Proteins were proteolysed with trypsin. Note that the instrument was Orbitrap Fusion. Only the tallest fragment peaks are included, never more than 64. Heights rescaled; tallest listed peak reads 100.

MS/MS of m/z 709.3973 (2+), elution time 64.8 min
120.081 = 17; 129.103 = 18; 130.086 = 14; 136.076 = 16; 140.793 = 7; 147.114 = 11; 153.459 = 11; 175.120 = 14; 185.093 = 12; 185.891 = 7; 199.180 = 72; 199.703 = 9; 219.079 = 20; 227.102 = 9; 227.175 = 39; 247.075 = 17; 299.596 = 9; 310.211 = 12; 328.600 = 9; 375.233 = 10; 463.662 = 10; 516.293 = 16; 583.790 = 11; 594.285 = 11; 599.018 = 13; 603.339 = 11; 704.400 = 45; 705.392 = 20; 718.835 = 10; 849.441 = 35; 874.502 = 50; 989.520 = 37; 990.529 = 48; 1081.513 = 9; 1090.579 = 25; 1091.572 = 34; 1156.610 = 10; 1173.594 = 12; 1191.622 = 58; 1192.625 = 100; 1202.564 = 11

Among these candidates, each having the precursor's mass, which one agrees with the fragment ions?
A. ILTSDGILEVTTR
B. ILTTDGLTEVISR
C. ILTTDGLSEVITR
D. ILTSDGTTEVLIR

B.

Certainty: 99%
Interpreted peaks: 175.120 [y1], 199.180 [a2], 227.175 [b2], 310.211 [b3-18], 375.233 [y3], 603.339 [y5], 704.400 [y6], 874.502 [y8], 989.520 [y9], 1090.579 [y10], 1173.594 [y11-18], 1191.622 [y11]